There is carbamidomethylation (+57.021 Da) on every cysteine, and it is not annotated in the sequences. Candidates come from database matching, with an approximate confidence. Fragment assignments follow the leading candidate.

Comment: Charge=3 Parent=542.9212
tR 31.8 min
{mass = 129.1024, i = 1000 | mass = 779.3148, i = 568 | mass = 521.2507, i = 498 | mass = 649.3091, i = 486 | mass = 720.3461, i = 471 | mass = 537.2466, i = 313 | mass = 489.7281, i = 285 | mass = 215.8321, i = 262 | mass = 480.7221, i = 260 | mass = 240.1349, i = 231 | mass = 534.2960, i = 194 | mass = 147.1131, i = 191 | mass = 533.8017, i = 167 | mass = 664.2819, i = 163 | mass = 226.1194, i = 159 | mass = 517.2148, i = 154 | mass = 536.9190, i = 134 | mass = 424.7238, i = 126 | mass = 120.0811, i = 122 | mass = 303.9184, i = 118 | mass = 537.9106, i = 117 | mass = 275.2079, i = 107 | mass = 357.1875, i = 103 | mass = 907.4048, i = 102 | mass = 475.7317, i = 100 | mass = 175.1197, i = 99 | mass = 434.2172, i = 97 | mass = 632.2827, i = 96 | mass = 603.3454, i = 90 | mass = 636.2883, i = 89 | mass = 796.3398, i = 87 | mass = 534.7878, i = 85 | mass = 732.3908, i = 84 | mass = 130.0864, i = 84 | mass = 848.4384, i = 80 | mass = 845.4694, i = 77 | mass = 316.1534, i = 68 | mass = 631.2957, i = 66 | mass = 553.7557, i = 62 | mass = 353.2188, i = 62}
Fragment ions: y1 +R 175.12, y3 +VC 434.22, y4 +S 521.25, y5 +Q 649.31, y6 +A 720.35, y7 +K 848.44, y7^2+ 424.72, b3 +RAE 357.19, b4 +C 517.21, b5 +F 664.28, b6 +D 779.31, b7 +K 907.40, b8^2+ +A 489.73, b9^2+ +Q 553.76, y5-H2O 631.30, y5-NH3 632.28, y5-H2O^2+ 316.15, b8-H2O^2+ 480.72, a5 636.29, precursor-H2O^3+ 536.92, precursor-NH3^3+ 537.25, immonium F 120.08
Best candidate: RAECFDKAQSVCR
Reliability: very high
Could also be: n/a
Modifications: only the fixed ones; Elemental formula: C65H107N23O22S2; Precursor mass error: +0.9 ppm; Share of listed intensity explained: 58%; Bonds covered: 9 of 12; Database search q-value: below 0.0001; Source protein: Bone marrow proteoglycan (Prg2, Q61878); Protein's organism: Mus musculus; Observed mass: 1625.742 Da; Residues whose order the peaks leave open: R1-E3, V11-C12

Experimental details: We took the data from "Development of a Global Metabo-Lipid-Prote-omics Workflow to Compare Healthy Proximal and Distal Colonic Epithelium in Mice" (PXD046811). In terms of species, the sample is from Mus musculus. Conditions of this sample: genotype: wild type; health: healthy. Peptides were generated by digestion with trypsin. For these measurements the instrument was Q Exactive HF-X and fragmentation was done by HCD.